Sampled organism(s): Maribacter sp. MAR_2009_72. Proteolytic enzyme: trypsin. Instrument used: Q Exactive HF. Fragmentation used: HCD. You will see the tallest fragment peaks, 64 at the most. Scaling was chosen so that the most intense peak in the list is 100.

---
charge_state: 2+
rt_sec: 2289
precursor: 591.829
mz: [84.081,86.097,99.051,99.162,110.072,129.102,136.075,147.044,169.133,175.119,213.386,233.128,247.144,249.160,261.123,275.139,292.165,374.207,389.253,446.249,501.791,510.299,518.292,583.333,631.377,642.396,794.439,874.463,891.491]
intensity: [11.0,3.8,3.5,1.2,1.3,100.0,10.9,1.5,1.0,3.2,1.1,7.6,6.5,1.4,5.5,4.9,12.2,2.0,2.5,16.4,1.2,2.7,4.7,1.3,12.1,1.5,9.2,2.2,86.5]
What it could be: {"YKPYLETIR": 0.99}
Monoisotopic mass: 1181.6445 Da | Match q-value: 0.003 | Peptide ends: one end was not made by the enzyme | Residues the ladder does not order: T7-I8
Annotated peaks: Imm-K-NH3 = 84.081, Imm-L/I = 86.097, Imm-Y = 136.075, y1 = 175.119, PY-CO internal = 233.128, PY internal = 261.123, b2-NH3 = 275.139, b2 = 292.165, PYL internal = 374.207, y3 = 389.253, y7 2+ = 446.249, y8 2+ = 510.299, y4 = 518.292, y5 = 631.377, y6 = 794.439, y7-NH3 = 874.463, y7 = 891.491